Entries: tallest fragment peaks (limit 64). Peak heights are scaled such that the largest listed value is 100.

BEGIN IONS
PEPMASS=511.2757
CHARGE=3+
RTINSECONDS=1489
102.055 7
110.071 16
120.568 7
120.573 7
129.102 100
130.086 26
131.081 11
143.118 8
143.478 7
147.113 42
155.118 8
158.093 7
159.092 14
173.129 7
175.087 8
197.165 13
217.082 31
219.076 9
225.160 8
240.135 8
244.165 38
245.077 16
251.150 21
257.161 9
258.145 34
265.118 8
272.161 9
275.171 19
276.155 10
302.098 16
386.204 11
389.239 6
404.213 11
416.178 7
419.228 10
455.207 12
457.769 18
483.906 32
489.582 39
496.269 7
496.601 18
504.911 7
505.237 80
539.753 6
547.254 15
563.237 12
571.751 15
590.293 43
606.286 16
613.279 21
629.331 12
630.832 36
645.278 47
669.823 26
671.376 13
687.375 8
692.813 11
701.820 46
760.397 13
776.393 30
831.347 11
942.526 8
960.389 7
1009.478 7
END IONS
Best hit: [+57.0215]-TIKKDEGIWEQK
Probability correct: 55%
Next best: none in contention
Measured neutral mass: 1530.805 Da
Annotated peaks: 102.06 is imm. E | 129.10 is y1-H2O | 130.09 is y1-NH3 | 131.08 is a1 | 147.11 is y1 | 159.09 is imm. W | 244.17 is a2 | 257.16 is y2-H2O | 258.15 is y2-NH3 | 272.16 is b2 | 275.17 is y2 | 302.10 is internal-DEG | 386.20 is y3-H2O | 404.21 is y3 | 590.29 is y4 | 629.33 is b10²⁺ | 630.83 is y10²⁺ | 687.38 is y11²⁺ | 760.40 is y6 | 942.53 is b8

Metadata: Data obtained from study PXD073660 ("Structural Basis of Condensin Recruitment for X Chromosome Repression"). Taxonomy: Caenorhabditis elegans. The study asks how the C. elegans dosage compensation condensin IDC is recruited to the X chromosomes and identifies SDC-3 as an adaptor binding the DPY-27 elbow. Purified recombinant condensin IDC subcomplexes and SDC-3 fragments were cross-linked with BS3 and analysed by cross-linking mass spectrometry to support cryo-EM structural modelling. Recombinant proteins cross-linked with 0.5 mM BS3, cross-linked bands excised from SDS-PAGE, in-gel trypsin digest; Vanquish Neo with 50 cm µPAC Neo column, 60 min gradient; Orbitrap Ascend DDA, stepped HCD. Proteins were subjected to digestion with trypsin. The instrument was Orbitrap Ascend.